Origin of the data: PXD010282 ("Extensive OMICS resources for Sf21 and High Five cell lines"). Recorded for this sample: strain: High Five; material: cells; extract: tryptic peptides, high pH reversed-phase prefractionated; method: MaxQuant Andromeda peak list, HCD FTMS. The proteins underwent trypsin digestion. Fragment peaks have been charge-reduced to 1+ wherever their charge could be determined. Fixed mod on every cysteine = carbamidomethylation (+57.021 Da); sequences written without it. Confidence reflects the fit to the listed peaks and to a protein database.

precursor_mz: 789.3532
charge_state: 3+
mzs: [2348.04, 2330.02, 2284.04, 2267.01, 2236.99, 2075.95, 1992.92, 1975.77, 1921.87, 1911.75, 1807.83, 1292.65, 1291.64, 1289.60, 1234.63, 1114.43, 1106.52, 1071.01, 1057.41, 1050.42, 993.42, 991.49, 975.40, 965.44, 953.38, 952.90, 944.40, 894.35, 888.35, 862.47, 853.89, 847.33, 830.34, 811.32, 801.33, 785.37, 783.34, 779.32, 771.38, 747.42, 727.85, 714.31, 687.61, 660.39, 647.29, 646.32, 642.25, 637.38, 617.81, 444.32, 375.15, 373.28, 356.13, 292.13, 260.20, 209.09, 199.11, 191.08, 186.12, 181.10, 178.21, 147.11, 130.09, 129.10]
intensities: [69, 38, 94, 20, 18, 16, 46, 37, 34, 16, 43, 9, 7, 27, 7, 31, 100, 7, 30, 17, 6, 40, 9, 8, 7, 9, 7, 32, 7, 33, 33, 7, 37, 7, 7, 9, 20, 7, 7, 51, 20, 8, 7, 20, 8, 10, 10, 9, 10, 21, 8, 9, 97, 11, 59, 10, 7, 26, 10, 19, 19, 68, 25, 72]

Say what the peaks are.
{"147.11": "y1 +K", "260.20": "y2 +L", "373.28": "y3 +L", "444.32": "y4 +A", "660.39": "y6 +SE", "747.42": "y7 +S", "991.49": "y9 +ED", "1106.52": "y10 +D", "1234.63": "y11 +K", "617.81": "y11(2+)", "1291.64": "y12 +G", "646.32": "y12(2+)", "727.85": "y13(2+) +Y", "785.37": "y14(2+) +D", "853.89": "y15(2+) +H", "1807.83": "y16 +T", "1921.87": "y17 +N", "1992.92": "y18 +A", "2236.99": "y20 +PM(ox)", "129.10": "y1-18", "130.09": "y1-17", "2075.95": "y19-64", "209.09": "b2-18", "356.13": "b3-18", "642.25": "b6-18", "779.32": "b7-18", "894.35": "b8-18", "1057.41": "b9-18", "1114.43": "b10-18", "888.35": "b16-18(2+)", "1975.77": "b18-18", "199.11": "a2", "783.34": "precursor-18(3+)", "186.12": "int. GK", "375.15": "int. SSEA"}

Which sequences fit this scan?
EPM(ox)ANTHDYGKDEDSSEALLK, probability 0.99

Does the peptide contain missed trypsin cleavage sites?
1 in total, after K11.

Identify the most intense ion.
The peak at m/z 1106.52 is y10: the last 10 residues (DEDSSEALLK), charge 1+.

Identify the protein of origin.
Spectrin alpha chain isoform X1 (LOC113494614, A0A7E5VKL6, Trichoplusia ni), residues 914 to 934.